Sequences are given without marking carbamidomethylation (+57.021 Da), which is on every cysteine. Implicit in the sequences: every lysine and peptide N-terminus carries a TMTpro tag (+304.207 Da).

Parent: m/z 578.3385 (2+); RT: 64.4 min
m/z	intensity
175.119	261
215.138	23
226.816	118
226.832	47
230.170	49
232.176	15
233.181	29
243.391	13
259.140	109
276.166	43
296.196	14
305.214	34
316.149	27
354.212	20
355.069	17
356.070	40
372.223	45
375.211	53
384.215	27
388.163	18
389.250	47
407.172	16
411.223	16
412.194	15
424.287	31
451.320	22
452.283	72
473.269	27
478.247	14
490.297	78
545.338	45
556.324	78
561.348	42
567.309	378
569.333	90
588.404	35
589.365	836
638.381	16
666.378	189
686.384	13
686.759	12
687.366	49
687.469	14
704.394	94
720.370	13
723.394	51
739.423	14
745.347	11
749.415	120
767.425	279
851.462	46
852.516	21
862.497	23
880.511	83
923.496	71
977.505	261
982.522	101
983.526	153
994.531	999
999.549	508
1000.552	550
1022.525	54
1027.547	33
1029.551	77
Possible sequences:
- FDVTLTR 99%
Modifications: only the fixed ones
Elemental formula: C46[13C]7H87N11[15N]2O15
Monoisotopic mass: 1154.6620 Da
Mass error: +0.4 ppm
Matched intensity: 45%
Backbone bonds with an ion: 6 of 6
Precursor neutral mass: 1154.662 Da
What each peak is: 175.119 -> y1, 276.166 -> y2, 389.250 -> y3, 490.297 -> y4, 589.365 -> y5, 704.394 -> y6, 452.283 -> b1, 567.309 -> b2, 666.378 -> b3, 767.425 -> b4, 880.511 -> b5, 259.140 -> y2-17, 372.223 -> y3-17, 473.269 -> y4-17, 686.384 -> y6-18, 687.366 -> y6-17, 749.415 -> b4-18, 862.497 -> b5-18, 424.287 -> a1, 638.381 -> a3, 852.516 -> a5, 569.333 -> precursor-18^2, 215.138 -> int(TL), 316.149 -> int(DVT), 305.214 -> whole tag

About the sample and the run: Sample from Bdellovibrio bacteriovorus HD100. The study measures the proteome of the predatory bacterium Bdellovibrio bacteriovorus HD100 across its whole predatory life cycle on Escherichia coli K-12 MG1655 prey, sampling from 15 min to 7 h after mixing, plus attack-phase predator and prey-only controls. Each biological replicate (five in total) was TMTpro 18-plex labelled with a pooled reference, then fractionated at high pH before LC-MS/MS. Conditions of this sample: strain: HD100 and K-12 MG1655; material: cell pellet; genotype: wild type; medium: Ca/HEPES buffer. Protease for the digest: trypsin. The mass spectrometer used for acquisition was Orbitrap Fusion Lumos.